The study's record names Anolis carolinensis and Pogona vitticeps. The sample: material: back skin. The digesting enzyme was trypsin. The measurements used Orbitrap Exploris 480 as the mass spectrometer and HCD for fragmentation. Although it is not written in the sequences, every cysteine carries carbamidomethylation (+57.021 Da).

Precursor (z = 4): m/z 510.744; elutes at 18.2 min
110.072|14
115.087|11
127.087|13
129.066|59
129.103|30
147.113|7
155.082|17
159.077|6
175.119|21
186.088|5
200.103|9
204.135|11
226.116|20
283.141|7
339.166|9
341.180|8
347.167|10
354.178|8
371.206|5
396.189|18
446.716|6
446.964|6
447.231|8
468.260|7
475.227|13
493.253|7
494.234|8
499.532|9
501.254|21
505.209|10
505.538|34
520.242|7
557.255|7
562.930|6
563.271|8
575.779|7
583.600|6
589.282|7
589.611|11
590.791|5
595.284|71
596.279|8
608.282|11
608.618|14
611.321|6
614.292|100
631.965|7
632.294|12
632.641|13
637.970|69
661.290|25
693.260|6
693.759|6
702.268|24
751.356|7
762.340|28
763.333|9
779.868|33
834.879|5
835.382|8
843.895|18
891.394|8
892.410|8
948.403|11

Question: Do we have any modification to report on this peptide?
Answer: Modifications to report: none.

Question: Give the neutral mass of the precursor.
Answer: M = (m/z − 1.00728) × 4 = 2038.947 Da.

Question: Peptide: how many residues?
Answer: Residue count: 21.

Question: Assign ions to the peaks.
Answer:
175.119,y1
347.167,y3
475.227,y4
661.290,y6
762.340,y7
948.403,y9
751.356,y14 2+
779.868,y15 2+
520.242,y15 3+
843.895,y16 2+
562.930,y16 3+
595.284,y17 3+
614.292,y18 3+
637.970,y19 3+
129.066,b2
200.103,b3
354.178,b5
835.382,y16-NH3 2+
127.087,internal-GP-CO
155.082,internal-GP
159.077,internal-TG
186.088,internal-QG
283.141,internal-GPQ

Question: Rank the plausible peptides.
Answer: GAAGPQGPRGDKGETGEQGDR
Reliability: firm

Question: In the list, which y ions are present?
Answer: y1, y3, y4, y6, y7, y9, y14, y15, y16, y17, y18 and y19.